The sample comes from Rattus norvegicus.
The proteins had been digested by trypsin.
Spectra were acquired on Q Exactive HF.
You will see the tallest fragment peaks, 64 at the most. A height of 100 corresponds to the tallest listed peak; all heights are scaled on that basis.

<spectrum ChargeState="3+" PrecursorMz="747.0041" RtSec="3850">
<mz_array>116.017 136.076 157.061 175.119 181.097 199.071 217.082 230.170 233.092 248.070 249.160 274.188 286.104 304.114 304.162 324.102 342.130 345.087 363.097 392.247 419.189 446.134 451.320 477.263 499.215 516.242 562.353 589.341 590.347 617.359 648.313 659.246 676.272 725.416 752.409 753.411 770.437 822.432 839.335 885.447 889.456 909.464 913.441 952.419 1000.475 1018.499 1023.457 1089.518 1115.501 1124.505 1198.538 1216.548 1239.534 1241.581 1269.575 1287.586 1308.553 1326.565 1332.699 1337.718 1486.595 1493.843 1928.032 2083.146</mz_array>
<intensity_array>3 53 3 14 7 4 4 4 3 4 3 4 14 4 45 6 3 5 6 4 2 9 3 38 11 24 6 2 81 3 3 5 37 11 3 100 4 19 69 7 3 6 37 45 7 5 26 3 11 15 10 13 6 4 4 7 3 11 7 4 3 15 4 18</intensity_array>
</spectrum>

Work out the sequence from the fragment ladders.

The 3+ precursor ion, m/z 747.0041, has neutral mass 2237.990 Da.

y series | from C-terminus | start H2O + H+ (19.018):
y1 175.119: +156.101 = R
y2 304.162: +129.043 = E
y3 419.189: +115.027 = D
y4 516.242: +97.053 = P
y5 676.272: +160.030 = C(+57.02)
y6 839.335: +163.063 = Y
y7 952.419: +113.084 = L/I
y8 1023.457: +71.038 = A
y9 1124.505: +101.048 = T
y10 1239.534: +115.029 = D
y11 1326.565: +87.031 = S
y12 1486.595: +160.030 = C(+57.02)
Delta mass, final y ion to intact peptide (MH+): 752.40 = residues left unassigned

Beginning at a proton (1.007), read the b ions from the N-terminus:
b2 477.263: +476.256 = maybe D + G, after taking off the terminal +304.21; order not shown
b3 590.347: +113.084 = L/I
b4 753.411: +163.064 = Y
b5 913.441: +160.030 = C(+57.02)
b6 1000.475: +87.034 = S
b7 1115.501: +115.026 = D
b8 1216.548: +101.047 = T
b9 1287.586: +71.038 = A

Result: (476.256 Da)LYC[Carbamidomethyl]SDTALYC[Carbamidomethyl]PDER, incomplete where a mass is shown. L is written for L/I.

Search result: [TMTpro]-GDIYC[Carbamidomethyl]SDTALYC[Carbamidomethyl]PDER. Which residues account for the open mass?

476.256: [TMTpro]-GD, 476.256 by calculation
The peptide's calculated mass is 2237.989 Da.

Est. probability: 99%
Peak assignments: {"175.119": "y1", "304.162": "y2", "419.189": "y3", "516.242": "y4", "676.272": "y5", "839.335": "y6", "952.419": "y7", "1023.457": "y8", "1124.505": "y9", "1239.534": "y10", "1326.565": "y11", "1486.595": "y12", "477.263": "b2", "590.347": "b3", "753.411": "b4", "913.441": "b5", "1000.475": "b6", "1115.501": "b7", "1216.548": "b8", "1287.586": "b9", "499.215": "y4-NH3", "659.246": "y5-NH3", "1308.553": "y11-H2O", "1198.538": "b8-H2O", "1269.575": "b9-H2O", "562.353": "a3", "725.416": "a4", "885.447": "a5", "199.071": "int(DT-H2O)", "217.082": "int(DT)", "248.070": "int(C[Carbamidomethyl]S)", "286.104": "int(SDT-H2O)", "304.114": "int(SDT)", "324.102": "int(YC[Carbamidomethyl])", "342.130": "int(PDE)", "345.087": "int(C[Carbamidomethyl]SD-H2O)", "363.097": "int(C[Carbamidomethyl]SD)", "136.076": "imm(Y)"}